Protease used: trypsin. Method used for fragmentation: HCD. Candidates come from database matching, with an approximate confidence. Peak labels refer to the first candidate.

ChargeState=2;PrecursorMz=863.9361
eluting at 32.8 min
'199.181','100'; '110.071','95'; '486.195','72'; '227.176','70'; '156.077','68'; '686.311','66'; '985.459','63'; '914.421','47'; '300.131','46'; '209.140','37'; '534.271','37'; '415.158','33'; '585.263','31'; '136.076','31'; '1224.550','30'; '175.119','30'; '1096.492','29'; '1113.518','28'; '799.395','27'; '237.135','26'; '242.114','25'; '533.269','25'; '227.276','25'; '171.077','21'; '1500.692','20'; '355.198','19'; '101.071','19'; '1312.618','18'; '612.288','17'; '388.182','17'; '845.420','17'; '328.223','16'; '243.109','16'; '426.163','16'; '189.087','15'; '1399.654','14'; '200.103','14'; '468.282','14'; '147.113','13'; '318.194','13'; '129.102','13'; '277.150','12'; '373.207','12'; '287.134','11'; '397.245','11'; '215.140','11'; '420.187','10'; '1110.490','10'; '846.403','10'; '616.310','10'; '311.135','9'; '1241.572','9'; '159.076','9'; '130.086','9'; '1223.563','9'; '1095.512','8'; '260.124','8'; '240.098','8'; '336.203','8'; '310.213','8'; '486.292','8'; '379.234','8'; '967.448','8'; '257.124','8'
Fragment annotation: 101.071 = immonium Q; 110.071 = immonium H; 156.077 = y1; 159.076 = int. SA; 171.077 = int. TS-H2O; 189.087 = int. TS; 199.181 = a2; 200.103 = int. AQ; 215.140 = int. IT; 227.176 = b2; 242.114 = int. TSA-H2O; 243.109 = y2; 257.124 = int. QQ; 260.124 = int. TSA; 287.134 = int. SAQ; 300.131 = y3; 310.213 = b3-H2O; 328.223 = b3; 373.207 = int. ITSA; 388.182 = int. TSAQ; 397.245 = b4-H2O; 415.158 = y4; 468.282 = b5-H2O; 486.195 = y5; 486.292 = b5; 585.263 = y6; 612.288 = y12-H2O 2+; 686.311 = y7; 799.395 = y8; 914.421 = y9; 967.448 = y10-H2O; 985.459 = y10; 1095.512 = y11-H2O; 1096.492 = y11-NH3; 1113.518 = y11; 1223.563 = y12-H2O; 1224.550 = y12-NH3; 1241.572 = y12; 1312.618 = y13; 1399.654 = y14; 1500.692 = y15
Shortlist:
1) IITSAQQADITVADGSH | 99%
PTMs: none
Formula: C72H119N21O28
Theoretical neutral mass: 1725.8533 Da
Share of listed intensity explained: 74%
Backbone bonds with an ion: 15 of 16
Cleavage: one end was not made by the enzyme